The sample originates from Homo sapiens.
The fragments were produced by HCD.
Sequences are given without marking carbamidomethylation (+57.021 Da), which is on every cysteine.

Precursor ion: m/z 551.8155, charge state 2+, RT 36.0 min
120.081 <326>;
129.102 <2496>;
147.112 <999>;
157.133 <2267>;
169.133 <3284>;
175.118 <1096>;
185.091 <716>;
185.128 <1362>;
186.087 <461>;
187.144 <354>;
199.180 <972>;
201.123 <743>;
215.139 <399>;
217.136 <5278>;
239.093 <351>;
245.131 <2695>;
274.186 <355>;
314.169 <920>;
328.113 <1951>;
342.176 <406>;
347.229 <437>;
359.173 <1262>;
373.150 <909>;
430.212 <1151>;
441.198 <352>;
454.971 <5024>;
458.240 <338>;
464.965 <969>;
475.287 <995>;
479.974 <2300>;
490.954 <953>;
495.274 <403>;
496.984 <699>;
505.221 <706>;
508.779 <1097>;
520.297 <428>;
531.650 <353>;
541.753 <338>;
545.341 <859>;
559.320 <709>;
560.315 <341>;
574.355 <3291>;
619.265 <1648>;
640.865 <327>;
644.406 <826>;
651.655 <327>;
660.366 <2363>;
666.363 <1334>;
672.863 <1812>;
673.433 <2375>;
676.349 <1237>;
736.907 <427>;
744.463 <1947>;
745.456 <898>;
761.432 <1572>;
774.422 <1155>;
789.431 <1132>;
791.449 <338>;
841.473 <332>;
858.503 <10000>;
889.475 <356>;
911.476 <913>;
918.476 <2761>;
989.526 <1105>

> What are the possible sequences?
LMNAVVQTVK (almost certain)

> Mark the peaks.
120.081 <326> ?;
129.102 <2496> y1-H2O;
147.112 <999> y1;
157.133 <2267> ?;
169.133 <3284> ?;
175.118 <1096> ?;
185.091 <716> ?;
185.128 <1362> ?;
186.087 <461> ?;
187.144 <354> ?;
199.180 <972> ?;
201.123 <743> ?;
215.139 <399> ?;
217.136 <5278> a2;
239.093 <351> ?;
245.131 <2695> b2;
274.186 <355> ?;
314.169 <920> ?;
328.113 <1951> ?;
342.176 <406> ?;
347.229 <437> y3;
359.173 <1262> b3;
373.150 <909> ?;
430.212 <1151> b4;
441.198 <352> ?;
454.971 <5024> ?;
458.240 <338> ?;
464.965 <969> ?;
475.287 <995> y4;
479.974 <2300> ?;
490.954 <953> ?;
495.274 <403> y9^2;
496.984 <699> ?;
505.221 <706> ?;
508.779 <1097> ?;
520.297 <428> ?;
531.650 <353> ?;
541.753 <338> ?;
545.341 <859> ?;
559.320 <709> ?;
560.315 <341> ?;
574.355 <3291> y5;
619.265 <1648> ?;
640.865 <327> ?;
644.406 <826> ?;
651.655 <327> ?;
660.366 <2363> ?;
666.363 <1334> ?;
672.863 <1812> ?;
673.433 <2375> ?;
676.349 <1237> ?;
736.907 <427> ?;
744.463 <1947> y7;
745.456 <898> ?;
761.432 <1572> ?;
774.422 <1155> ?;
789.431 <1132> ?;
791.449 <338> ?;
841.473 <332> y8-NH3;
858.503 <10000> y8;
889.475 <356> ?;
911.476 <913> ?;
918.476 <2761> ?;
989.526 <1105> ?

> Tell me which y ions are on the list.
y1, y3, y4, y5, y7, y8 and y9.

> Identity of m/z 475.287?
For m/z 475.287, the assignment is y4: the last 4 residues (QTVK), charge 1+.

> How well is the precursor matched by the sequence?
Error -4.7 ppm vs. calculated m/z 551.8181.

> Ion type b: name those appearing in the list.
b2, b3 and b4.